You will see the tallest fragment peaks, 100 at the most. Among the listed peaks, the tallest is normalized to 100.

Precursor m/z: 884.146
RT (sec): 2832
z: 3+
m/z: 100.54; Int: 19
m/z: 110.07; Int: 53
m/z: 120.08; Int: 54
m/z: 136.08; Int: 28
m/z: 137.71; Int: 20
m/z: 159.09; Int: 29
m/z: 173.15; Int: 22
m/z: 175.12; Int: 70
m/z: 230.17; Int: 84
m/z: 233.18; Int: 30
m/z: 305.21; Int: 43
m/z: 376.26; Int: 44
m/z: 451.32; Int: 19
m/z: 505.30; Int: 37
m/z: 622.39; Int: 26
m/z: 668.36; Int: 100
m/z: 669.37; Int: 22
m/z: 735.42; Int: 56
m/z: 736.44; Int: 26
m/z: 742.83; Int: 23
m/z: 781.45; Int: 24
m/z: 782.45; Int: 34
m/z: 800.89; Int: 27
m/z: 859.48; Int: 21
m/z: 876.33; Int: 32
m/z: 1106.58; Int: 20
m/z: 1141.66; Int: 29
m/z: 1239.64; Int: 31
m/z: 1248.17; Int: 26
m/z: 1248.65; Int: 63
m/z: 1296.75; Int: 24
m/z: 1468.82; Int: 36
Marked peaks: y1 +R 175.12; y7 735.42; y9 +K[+304.2071]E 1296.75; y11 +GD 1468.82; b1 +[+304.2071]-A 376.26; b2 +E 505.30; b3 +Y 668.36; b4 +L 781.45; b8 1239.64; y12-H2O++ 782.45; immonium F 120.08; immonium Y 136.08; intact tag 305.21
Plausible peptides:
1. [+304.2071]-AEYLC[+57.0215]QIGDK[+304.2071]EGALTAFR | 0.99
Modifications: a TMTpro tag on the N-terminus, carbamidomethylation on C5 and a TMTpro tag on K10 | Explained intensity: 49% | Backbone bonds with an ion: 9 of 17 | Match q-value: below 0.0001 | Source protein: 26S proteasome non-ATPase regulatory subunit 6 (Psmd6, Q99JI4) | Organism: Mus musculus | Observed mass: 2649.416 Da | Residues the ladder does not order: C5-I7, K10-E11, G12-F17

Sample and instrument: Material from Mus musculus was analysed. Sample conditions: material: medial prefrontal cortex. The peptides result from digestion with trypsin. For these measurements the instrument was Orbitrap Fusion Lumos.